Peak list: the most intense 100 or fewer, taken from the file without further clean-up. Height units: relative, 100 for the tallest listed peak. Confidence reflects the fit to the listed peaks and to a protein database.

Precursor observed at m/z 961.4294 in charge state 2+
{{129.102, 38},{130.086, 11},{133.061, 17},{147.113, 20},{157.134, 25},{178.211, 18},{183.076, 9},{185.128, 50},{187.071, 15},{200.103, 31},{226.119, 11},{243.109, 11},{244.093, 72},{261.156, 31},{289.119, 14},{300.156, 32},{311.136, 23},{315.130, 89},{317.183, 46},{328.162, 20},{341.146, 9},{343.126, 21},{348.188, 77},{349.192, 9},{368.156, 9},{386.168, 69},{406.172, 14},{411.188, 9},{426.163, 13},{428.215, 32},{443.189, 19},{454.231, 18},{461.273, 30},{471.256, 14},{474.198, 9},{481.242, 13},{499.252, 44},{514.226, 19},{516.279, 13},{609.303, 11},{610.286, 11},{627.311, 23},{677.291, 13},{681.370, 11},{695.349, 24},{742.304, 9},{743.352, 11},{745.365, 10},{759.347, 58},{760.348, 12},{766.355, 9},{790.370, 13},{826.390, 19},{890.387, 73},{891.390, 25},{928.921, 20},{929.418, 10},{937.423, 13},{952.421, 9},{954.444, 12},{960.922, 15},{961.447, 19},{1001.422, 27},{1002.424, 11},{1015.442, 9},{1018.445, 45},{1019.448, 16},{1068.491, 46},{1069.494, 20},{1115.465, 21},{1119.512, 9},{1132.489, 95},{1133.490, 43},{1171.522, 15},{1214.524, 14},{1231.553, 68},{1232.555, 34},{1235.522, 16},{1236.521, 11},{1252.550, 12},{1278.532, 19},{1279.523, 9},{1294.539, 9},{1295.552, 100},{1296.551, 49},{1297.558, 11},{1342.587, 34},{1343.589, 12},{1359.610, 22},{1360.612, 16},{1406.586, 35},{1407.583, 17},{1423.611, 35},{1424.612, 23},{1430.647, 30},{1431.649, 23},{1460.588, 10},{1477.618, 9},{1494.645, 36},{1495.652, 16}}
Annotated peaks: nothing assigned
Hits: no confident match
Precursor neutral mass: 1920.844 Da

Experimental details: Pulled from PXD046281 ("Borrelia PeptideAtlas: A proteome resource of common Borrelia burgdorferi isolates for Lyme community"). Sample: Borreliella burgdorferi. Conditions of this sample: run type: fraction series; strain: B31-5A4; extract: total proteome, high pH reversed-phase fractionation; fraction: fraction 4.